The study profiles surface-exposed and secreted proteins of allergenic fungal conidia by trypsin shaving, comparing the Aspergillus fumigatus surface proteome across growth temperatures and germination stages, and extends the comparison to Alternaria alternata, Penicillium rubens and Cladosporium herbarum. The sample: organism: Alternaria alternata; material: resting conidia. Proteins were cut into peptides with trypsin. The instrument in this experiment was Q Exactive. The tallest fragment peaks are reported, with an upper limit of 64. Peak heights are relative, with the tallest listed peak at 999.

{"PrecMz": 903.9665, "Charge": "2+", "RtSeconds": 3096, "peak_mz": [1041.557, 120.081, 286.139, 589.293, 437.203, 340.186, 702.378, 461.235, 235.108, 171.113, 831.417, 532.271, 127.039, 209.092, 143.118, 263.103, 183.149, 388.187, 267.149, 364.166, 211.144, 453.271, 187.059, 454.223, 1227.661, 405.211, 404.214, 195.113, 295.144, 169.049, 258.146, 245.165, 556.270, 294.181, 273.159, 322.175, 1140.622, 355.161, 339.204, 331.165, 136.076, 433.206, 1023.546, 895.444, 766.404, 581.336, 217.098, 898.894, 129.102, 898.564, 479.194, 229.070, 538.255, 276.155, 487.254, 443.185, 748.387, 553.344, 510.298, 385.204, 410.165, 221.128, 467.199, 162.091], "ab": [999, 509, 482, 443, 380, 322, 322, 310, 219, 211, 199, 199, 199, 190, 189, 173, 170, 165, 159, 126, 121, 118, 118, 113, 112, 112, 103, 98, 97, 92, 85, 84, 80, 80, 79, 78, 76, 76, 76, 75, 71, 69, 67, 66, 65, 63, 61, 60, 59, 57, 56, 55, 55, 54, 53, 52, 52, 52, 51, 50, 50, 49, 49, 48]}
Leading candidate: GLDFFSVPIELGAGGAEK (prob. 99%)
Formula: C83H127N19O26
Precursor mass error: -0.8 ppm
Intensity explained: 66%
Backbone bonds with an ion: 13 of 17
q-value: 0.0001
Precursor neutral mass: 1805.918 Da
Peptide ends: one end was not made by the enzyme
Order not fixed by the main ion series: G1-L2, P8-I9, G15-A16, E17-K18
What each peak is:
120.081 imm. F
129.102 y1-H2O
143.118 a2
171.113 b2
183.149 int(PI-CO)
211.144 int(PI)
217.098 int(FS-H2O)
235.108 int(FS)
258.146 a3
263.103 int(DF)
267.149 int(FF-CO)
276.155 y2
286.139 b3
295.144 int(FF)
322.175 int(PIE-H2O)
340.186 int(PIE)
404.214 y4
405.211 a4
433.206 b4
453.271 int(PIEL)
461.235 y5
532.271 y6
589.293 y7
702.378 y8
831.417 y9
1023.546 y11-H2O
1041.557 y11
1140.622 y12
1227.661 y13